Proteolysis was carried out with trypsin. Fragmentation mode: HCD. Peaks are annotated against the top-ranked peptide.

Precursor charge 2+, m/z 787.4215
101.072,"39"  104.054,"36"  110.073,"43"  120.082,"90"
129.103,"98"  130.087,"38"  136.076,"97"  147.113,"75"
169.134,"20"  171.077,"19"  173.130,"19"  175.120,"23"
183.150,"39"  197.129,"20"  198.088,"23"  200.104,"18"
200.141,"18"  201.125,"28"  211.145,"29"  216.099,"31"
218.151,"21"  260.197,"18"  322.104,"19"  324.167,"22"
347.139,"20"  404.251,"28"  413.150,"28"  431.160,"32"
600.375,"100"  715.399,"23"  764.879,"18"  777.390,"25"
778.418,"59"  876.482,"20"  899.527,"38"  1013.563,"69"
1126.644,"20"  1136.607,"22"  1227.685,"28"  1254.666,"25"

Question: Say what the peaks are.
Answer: a1 = 101.072 | imm(M) = 104.054 | y1-H2O = 129.103 | y1-NH3 = 130.087 | y1 = 147.113 | int(PV-CO) = 169.134 | int(SL-CO) = 173.130 | int(PV) = 197.129 | b2-H2O = 198.088 | int(SL) = 201.125 | b2 = 216.099 | y2 = 260.197 | b3 = 347.139 | y4 = 404.251 | b4-NH3 = 431.160 | y6 = 600.375 | y7 = 715.399 | parent-H2O(2+) = 778.418 | y9 = 899.527 | y10 = 1013.563 | y11 = 1126.644 | y12 = 1227.685

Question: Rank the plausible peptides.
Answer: QSMTLNLADPVGSLK
Estimated probability: 99%
Other candidates: nothing close

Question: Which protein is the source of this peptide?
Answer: Transcription factor Jun (JUN, P05412), residues 36 to 50.

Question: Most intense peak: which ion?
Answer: m/z 600.375, ion y6, the last 6 residues (PVGSLK), charge 1+.

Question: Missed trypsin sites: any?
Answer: The peptide contains none.